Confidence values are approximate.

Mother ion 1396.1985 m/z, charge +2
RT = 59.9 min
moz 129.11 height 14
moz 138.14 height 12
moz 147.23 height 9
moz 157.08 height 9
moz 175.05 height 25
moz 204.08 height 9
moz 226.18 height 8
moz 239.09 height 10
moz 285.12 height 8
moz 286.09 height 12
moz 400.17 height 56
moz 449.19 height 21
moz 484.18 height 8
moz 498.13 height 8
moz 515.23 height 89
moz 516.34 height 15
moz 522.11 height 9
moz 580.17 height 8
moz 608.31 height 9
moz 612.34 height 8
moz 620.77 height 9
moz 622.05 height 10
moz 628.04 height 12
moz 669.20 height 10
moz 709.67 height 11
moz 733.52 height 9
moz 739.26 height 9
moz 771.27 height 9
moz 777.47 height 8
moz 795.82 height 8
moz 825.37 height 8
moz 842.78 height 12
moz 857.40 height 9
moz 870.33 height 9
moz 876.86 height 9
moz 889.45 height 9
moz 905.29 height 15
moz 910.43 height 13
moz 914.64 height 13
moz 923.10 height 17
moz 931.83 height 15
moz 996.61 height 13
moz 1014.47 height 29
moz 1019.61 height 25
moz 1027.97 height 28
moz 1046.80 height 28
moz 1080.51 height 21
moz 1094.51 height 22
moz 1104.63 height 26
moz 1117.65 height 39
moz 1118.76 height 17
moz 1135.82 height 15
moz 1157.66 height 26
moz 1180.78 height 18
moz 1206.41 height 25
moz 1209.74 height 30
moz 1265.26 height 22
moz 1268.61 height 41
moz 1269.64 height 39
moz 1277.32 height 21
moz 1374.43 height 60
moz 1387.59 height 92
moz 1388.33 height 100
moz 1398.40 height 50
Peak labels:
mz,ion
1387.59,precursor-H2O²⁺
515.23,b4
400.17,b3
1117.65,b10
175.05,y1
1118.76,b10+i
516.34,b4+i
129.11,a1
286.09,y2-NH3
157.08,y1-H2O
498.13,b4-NH3
285.12,b2
Potential peptides:
#1 RQDDLISCSVPSTTSTPTVTSAAGLQR [strong, 90%]
Error: +0.2 ppm; Intensity explained: 28%; Bond coverage: 5 of 26; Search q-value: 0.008; Protein: Protein phosphatase 1 regulatory subunit 12A (Ppp1r12a, Q9DBR7); Species: Mus musculus; Measured neutral mass: 2790.382 Da; Stretches of unproven order: R1-Q2, L5-V10, P11-Q26

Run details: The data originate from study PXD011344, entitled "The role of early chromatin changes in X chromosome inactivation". The sample derives from Mus musculus. Conditions of this sample: strain: TX1072 female embryonic stem cell line or derived clone; material: embryonic stem cell nuclear extract; extract: anti-FLAG immunoprecipitation, on-bead digest. The protease used was trypsin. Mass spectrometer Orbitrap Fusion, fragmentation HCD. Fragments were measured at unit resolution, so match them within 0.5 m/z.